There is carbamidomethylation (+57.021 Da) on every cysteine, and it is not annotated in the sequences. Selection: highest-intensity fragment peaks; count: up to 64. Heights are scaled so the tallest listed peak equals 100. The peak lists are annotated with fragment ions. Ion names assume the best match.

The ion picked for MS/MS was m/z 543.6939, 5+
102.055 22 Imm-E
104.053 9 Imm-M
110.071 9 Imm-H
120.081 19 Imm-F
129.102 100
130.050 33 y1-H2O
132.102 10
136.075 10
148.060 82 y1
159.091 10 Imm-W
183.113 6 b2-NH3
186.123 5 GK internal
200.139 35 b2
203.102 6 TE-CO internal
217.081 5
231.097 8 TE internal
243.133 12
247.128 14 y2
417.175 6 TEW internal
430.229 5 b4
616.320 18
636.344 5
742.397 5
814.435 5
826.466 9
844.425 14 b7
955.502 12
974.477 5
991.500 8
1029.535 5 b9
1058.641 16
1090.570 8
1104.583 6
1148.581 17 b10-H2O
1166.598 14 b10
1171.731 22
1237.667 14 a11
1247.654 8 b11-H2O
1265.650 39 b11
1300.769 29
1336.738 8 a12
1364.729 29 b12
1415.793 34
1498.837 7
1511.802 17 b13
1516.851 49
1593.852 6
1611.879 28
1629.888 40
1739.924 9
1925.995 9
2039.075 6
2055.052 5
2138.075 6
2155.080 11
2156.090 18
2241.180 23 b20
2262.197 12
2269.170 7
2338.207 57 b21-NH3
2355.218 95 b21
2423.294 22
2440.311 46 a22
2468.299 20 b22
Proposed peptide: AKTEWLDGKHVVFGKVKEGMNIVE
ID confidence: 0.99
Mods: none | Mass error: +2.6 ppm | Share of listed intensity explained: 55% | Backbone bonds with an ion: 12 of 23 | From protein: Peptidyl-prolyl cis-trans isomerase A (Ppia, P17742) | Position in protein: 117-140 | Organism: Mus musculus

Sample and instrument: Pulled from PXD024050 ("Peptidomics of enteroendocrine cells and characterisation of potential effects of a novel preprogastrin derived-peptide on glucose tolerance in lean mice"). Organism of origin: Mus musculus. Peptidomics of mouse enteroendocrine cells (FACS-purified NeuroD1/YFP-positive cells), gastrointestinal tissue and primary intestinal culture supernatants to identify novel gut-derived peptides. Designs include regional comparison along the gut, basal versus forskolin/IBMX/glucose-stimulated secretion, and lean versus high fat diet-fed mice. Selected candidate peptides were then tested in vivo for effects on glucose tolerance. Digestion enzyme: none used. The mass spectrometer was Q Exactive.